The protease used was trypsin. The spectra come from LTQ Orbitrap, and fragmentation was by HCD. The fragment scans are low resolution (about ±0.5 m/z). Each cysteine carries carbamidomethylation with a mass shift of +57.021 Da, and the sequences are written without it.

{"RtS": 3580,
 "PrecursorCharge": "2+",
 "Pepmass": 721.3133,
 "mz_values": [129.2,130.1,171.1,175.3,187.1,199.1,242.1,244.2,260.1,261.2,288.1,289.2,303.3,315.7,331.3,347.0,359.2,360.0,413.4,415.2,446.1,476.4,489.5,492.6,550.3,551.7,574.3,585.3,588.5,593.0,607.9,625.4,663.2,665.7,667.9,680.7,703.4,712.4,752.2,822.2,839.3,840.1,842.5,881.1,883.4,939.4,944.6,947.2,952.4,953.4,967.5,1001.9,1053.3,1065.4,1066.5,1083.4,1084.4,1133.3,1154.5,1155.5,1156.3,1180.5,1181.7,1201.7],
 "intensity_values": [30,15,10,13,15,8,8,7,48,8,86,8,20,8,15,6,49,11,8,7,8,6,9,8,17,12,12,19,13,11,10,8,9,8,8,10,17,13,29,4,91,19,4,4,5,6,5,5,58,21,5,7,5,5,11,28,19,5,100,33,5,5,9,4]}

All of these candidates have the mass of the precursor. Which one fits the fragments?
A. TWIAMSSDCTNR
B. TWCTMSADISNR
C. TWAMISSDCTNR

Candidate C. Matched ions (b and y): 8 for A, 8 for B and 11 for C.

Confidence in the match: confident, 99%
Peak annotations: 1154.5 is y(10), 839.3 is y(7), 288.1 is b(2), 952.4 is y(8), 359.2 is b(3), 260.1 is a(2), 1155.5 is y(10) M+1, 752.2 is y(6), 1083.4 is y(9), 953.4 is y(8) M+1, 585.3 is b(5)-H2O, 1084.4 is y(9) M+1, 840.1 is y(7) M+1, 550.3 is y(4), 331.3 is a(3), 175.3 is y(1), 712.4 is parent-H2O 2+, 360.0 is b(3) M+1, 1066.5 is y(9)-NH3, 289.2 is y(2), 1065.4 is y(9)-H2O